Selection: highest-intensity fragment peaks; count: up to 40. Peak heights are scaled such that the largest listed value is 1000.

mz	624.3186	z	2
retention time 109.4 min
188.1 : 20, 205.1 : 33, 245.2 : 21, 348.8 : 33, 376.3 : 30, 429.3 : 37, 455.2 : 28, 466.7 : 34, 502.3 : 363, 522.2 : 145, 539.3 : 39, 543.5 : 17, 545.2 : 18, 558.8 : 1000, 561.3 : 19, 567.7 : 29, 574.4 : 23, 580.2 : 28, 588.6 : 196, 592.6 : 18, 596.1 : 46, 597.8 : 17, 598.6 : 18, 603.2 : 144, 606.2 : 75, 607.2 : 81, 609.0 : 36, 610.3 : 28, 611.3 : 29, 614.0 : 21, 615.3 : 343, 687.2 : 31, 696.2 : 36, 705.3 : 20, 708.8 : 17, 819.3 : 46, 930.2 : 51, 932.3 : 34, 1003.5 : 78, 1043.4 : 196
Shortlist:
* [TMT6plex]-FYFENLW (prob. 0.95)
Modifications: a TMT 6/10/11-plex tag on the N-terminus | Chemical formula: C61[13C]4H83N10[15N]O14 | Share of listed intensity explained: 23% | Species: Mus musculus | Specificity: one end was not made by the enzyme
Identified fragments: 205.1 [y1], 522.2 [b2-H2O], 615.3 [parent-H2O 2+], 687.2 [b3], 930.2 [b5], 1043.4 [b6]

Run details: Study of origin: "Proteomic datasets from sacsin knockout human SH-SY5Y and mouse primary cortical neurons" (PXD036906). The sample is from Mus musculus. Peptides were produced with trypsin as the protease. Fragment ions were generated by CID. MS2 resolution: low (0.5 m/z tolerance).